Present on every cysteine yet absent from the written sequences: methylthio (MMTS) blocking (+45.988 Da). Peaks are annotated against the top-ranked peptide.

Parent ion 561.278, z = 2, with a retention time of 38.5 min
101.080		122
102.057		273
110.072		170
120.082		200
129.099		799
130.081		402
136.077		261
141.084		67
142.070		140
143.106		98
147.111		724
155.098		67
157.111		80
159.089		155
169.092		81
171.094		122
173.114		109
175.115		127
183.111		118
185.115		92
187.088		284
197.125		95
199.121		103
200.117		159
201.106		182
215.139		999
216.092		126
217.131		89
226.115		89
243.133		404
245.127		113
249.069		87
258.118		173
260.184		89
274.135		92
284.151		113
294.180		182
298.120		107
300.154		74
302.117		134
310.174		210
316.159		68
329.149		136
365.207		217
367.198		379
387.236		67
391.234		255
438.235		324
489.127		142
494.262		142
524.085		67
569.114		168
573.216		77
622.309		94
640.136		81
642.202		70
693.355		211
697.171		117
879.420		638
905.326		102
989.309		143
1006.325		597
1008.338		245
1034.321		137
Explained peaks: y1 = 147.111, y2 = 294.180, y4 = 494.262, y5 = 622.309, y6 = 693.355, y8 = 879.420, b2 = 243.133, b3 = 300.154, a2 = 215.139, F immonium = 120.082
Peptide candidates:
  LEGEAQEAFK	0.99
PTMs: none
Monoisotopic mass: 1120.5401 Da
Intensity explained: 29%
Bonds covered: 7 of 9
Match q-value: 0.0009
Neutral mass: 1120.541 Da
Residues whose order the peaks leave open: L1-E2, E7-A8

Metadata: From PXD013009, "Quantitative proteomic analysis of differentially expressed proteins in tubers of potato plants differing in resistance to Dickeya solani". The material is from Solanum tuberosum. The digestion used trypsin. Mass spectrometer used: Q Exactive.